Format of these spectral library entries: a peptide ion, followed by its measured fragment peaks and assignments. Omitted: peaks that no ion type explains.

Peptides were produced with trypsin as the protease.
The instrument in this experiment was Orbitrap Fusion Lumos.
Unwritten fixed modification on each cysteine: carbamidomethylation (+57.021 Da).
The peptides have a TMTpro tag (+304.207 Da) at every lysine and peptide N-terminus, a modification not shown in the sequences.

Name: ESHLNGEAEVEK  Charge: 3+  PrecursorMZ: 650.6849
110.071  16 imm H
305.214  10 tag ion
320.671  15 b3-18^2
329.677  100 b3^2
386.219  32 b4^2
434.258  21 b1
443.240  58 b5^2
451.319  60 y1
471.751  62 b6^2
521.288  48 b2
527.758  28 b7-17^2
536.272  89 b7^2
563.277  17 b8-17^2
571.790  45 b8^2
580.361  83 y2
627.798  16 b9-17^2
630.352  17 a3
636.311  41 b9^2
658.346  68 b3
679.429  47 y3
771.429  21 b4
808.473  34 y4
879.509  36 y5
1179.616  10 y8
Match probability: 99%

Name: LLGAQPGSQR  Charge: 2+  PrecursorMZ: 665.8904
305.214  54 tag ion
370.173  23 internal QPGS
390.303  29 a1
418.297  64 b1
527.257  88 y5-17
531.382  30 b2
544.283  85 y5
588.402  30 b3
659.440  47 b4
787.498  85 b5
800.398  73 y8
913.485  100 y9
Match probability: 99%